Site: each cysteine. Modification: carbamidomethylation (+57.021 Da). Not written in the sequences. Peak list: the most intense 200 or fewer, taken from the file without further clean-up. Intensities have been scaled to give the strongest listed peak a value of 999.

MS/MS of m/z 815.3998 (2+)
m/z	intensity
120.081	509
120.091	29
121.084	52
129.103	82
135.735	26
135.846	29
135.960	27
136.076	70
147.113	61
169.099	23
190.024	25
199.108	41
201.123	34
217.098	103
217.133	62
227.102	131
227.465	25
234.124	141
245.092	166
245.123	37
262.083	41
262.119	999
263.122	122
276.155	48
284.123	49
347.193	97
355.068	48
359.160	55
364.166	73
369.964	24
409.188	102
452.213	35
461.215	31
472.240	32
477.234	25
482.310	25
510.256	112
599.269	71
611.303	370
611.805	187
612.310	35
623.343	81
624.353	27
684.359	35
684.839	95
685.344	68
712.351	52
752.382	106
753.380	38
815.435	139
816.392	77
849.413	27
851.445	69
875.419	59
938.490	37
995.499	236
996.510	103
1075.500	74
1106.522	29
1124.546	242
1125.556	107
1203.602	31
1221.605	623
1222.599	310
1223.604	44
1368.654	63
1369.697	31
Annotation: 120.081 = F immonium; 121.084 = F immonium 13C; 129.103 = y1-H2O; 136.076 = Y immonium; 147.113 = y1; 199.108 = internal PE-CO; 227.102 = internal PE; 234.124 = a2; 245.092 = b2-NH3; 262.119 = b2; 263.122 = b2 13C; 276.155 = y2; 284.123 = internal PEG; 347.193 = y3; 409.188 = b3; 477.234 = internal ELYA; 510.256 = y4; 599.269 = internal PEGSVE; 611.303 = y11 2+; 611.805 = y11 2+ 13C; 612.310 = y11 2+ 13C2; 623.343 = y5; 684.839 = y12 2+; 685.344 = y12 2+ 13C; 752.382 = y6; 753.380 = y6 13C; 851.445 = y7; 938.490 = y8; 995.499 = y9; 996.510 = y9 13C; 1124.546 = y10; 1125.556 = y10 13C; 1203.602 = y11-H2O; 1221.605 = y11; 1222.599 = y11 13C; 1223.604 = y11 13C2; 1368.654 = y12
Putative peptide: FNFPEGSVELYAEK, 99%
Mods: none
Formula: C76H108N16O24
Mass error: +7.9 ppm
Intensity explained: 81%
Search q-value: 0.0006
Neutral mass: 1628.785 Da
Order taken from the database: F1-N2

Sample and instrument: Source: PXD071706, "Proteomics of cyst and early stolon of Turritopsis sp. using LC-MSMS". Sample details: organism: Turritopsis sp; material: cyst; treatment: mechanical injury. The protease used was trypsin. The fragmentation method was HCD, and the measurements were made on LTQ Orbitrap.